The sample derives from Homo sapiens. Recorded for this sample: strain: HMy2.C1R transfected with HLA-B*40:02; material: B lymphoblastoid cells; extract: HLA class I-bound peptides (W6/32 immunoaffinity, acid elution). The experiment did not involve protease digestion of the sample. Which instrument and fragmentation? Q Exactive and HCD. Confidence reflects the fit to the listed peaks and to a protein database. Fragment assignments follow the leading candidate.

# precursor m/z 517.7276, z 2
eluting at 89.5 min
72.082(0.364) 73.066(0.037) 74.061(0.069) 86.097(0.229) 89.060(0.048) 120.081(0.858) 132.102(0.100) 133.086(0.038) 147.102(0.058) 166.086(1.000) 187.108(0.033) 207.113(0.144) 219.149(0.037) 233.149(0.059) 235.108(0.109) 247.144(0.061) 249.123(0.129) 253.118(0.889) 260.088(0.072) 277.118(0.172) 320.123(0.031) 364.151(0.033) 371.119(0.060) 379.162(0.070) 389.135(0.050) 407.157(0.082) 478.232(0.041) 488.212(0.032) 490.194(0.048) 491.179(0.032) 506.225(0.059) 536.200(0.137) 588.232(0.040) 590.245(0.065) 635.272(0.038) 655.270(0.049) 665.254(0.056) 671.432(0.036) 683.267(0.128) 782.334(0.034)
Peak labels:
y1 +F 166.09
y2 +S 253.12
b2 +FE 277.12
b3 +S 364.15
b5 +GD 536.20
b6 +F 683.27
b7 +V 782.33
y2-H2O 235.11
b6-H2O 665.25
a2 249.12
a6 655.27
internal VS 187.11
internal FV-CO 219.15
internal FV 247.14
internal SGD 260.09
internal GDF 320.12
internal SGDF 407.16
V immonium 72.08
F immonium 120.08
Likeliest peptide: FESGDFVSF
Estimated confidence: 99%
Runners-up: nothing close
Molecular formula: C49H63N9O16; Monoisotopic mass: 1033.4393 Da; Precursor mass error: +1.3 ppm; Intensity explained: 76%; Bond coverage: 6 of 8; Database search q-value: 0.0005; Order taken from the database: F1-E2, G4-D5